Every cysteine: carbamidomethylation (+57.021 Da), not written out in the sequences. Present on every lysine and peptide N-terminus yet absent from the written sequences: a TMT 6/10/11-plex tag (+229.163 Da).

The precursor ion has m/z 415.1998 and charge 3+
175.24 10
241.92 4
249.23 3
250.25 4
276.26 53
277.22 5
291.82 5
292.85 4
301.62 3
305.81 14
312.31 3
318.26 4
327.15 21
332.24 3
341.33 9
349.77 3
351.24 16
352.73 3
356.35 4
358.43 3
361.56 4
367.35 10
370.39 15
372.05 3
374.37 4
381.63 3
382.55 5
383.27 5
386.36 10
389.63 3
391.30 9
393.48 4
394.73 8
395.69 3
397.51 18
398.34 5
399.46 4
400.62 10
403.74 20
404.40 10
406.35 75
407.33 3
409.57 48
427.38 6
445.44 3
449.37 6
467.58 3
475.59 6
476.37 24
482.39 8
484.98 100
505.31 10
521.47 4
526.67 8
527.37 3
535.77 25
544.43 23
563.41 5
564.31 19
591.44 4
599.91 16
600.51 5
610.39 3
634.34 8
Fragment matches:
- y1, 175.24
- y2, 276.26
- y3, 391.30
- y4, 505.31
- y5, 634.34
- b1, 367.35
- b2, 482.39
- b3, 610.39
- b3^2+, 305.81
- b4^2+, 370.39
- b6^2+, 484.98
- precursor-H2O^3+, 409.57
Proposed sequence: HDQENDTR
How sure: very high
PTMs: only the fixed ones; Molecular formula: C46[13C]4H79N16[15N]O20; Monoisotopic mass: 1242.5792 Da; Precursor error: -1.3 ppm; Explained intensity: 39%; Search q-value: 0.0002; Protein match: NFX1-type zinc finger-containing protein 1 (ZNFX1, Q9P2E3); Protein positions: 97-104; Precursor neutral mass: 1242.578 Da; Order not fixed by the main ion series: none

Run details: The sample was sourced from Homo sapiens. Digestion enzyme: trypsin. Fragmentation was carried out by CID, with Orbitrap Fusion Lumos as the instrument. Fragments were measured at unit resolution, so match them within 0.5 m/z.